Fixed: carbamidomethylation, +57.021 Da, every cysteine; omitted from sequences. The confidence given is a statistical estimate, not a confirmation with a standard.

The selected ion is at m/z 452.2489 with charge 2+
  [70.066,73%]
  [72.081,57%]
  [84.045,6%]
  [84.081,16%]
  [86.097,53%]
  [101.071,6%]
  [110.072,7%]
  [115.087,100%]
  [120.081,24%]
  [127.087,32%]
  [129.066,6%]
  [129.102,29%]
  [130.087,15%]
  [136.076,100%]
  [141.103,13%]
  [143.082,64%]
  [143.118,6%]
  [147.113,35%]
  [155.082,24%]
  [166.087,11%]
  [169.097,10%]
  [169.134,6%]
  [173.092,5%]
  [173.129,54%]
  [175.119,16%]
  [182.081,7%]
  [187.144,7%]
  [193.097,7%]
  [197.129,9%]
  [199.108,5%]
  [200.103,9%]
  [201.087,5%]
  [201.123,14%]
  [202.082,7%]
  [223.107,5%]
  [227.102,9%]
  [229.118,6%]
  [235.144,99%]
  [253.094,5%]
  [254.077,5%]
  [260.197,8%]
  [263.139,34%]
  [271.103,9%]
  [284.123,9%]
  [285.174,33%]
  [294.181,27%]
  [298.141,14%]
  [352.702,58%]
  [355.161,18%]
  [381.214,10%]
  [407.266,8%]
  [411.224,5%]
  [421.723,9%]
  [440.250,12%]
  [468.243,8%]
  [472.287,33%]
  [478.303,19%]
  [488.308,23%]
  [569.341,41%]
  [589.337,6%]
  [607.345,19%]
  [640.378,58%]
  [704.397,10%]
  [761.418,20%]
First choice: AAGPEAIFK [secure]
Mods: none
Precursor mass error: -3.2 ppm
Matched intensity: 44%
Cleavages seen: 7 of 8
Precursor neutral mass: 902.483 Da
Residues whose order the peaks leave open: none
Peak labels: 70.066 [P immonium], 84.045 [E-H2O immonium], 84.081 [K-NH3 immonium], 86.097 [L/I immonium], 115.087 [a2], 120.081 [F immonium], 129.102 [y1-H2O], 130.087 [y1-NH3], 143.082 [b2], 147.113 [y1], 200.103 [b3], 284.123 [internal GPE], 294.181 [y2], 298.141 [internal PEA], 352.702 [y6²⁺], 355.161 [internal AGPE], 381.214 [y7²⁺], 407.266 [y3], 411.224 [internal PEAI], 478.303 [y4], 589.337 [y5-H2O], 607.345 [y5], 704.397 [y6], 761.418 [y7]

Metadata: The sample was digested using trypsin. Acquired on Q Exactive with HCD.